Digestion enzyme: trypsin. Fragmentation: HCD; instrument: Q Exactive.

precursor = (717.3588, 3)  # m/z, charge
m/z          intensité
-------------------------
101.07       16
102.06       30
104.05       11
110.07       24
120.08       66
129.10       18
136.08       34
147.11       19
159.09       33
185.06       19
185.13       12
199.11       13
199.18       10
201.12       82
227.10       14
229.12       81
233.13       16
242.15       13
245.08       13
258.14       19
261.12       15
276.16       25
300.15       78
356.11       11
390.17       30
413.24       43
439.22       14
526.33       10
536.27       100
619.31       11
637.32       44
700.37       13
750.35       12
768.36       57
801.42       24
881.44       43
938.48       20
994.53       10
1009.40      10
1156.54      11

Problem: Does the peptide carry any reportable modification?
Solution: No modification to report.

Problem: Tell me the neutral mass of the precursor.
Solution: The m/z less the proton mass (1.00728), all multiplied by 3, is 2149.055 Da.

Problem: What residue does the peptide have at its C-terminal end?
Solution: K = lysine.

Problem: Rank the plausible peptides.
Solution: DLALLQEDEEILMTPYEK, probability 99%

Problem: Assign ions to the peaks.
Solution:
147.11,y1
276.16,y2
439.22,y3
536.27,y4
637.32,y5
768.36,y6
881.44,y7
994.53,y8
229.12,b2
300.15,b3
413.24,b4
526.33,b5
1156.54,b10
129.10,y1-H2O
258.14,y2-H2O
619.31,y5-H2O
750.35,y6-H2O
201.12,a2
185.13,internal-LA
199.11,internal-TP
233.13,internal-PY-CO
242.15,internal-LQ
245.08,internal-ED
261.12,internal-PY
390.17,internal-PYE
101.07,Q immonium
102.06,E immonium
104.05,M immonium
136.08,Y immonium